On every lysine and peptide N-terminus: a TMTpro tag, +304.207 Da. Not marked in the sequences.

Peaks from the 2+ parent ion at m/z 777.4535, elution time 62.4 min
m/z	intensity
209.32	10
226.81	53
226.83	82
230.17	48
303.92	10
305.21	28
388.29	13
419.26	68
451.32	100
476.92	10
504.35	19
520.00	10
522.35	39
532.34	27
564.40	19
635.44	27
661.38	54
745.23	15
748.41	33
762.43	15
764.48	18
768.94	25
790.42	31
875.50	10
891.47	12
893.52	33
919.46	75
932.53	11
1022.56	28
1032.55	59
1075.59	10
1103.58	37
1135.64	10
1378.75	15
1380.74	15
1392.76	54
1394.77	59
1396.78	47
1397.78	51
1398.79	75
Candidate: NIQ[+0.9840]EELAK, 0.99
Mods: deamidation on Q3 | Mass error: -2.1 ppm | Matched intensity: 54% | Measured neutral mass: 1552.892 Da | Order not shown by the fragments: none
Fragment assignments: tag ion 305.21, b1 419.26, y1 451.32, a2 504.35, y2 522.35, b2 532.34, y3 635.44, b3 661.38, a4 762.43, y4 764.48, p-17^2 768.94, b4 790.42, y5-18 875.50, a5 891.47, y5 893.52, b5 919.46, y6 1022.56, b6 1032.55, a7 1075.59, b7 1103.58, y7 1135.64

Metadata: The peptides result from digestion with trypsin. Data were collected on Orbitrap Fusion Lumos.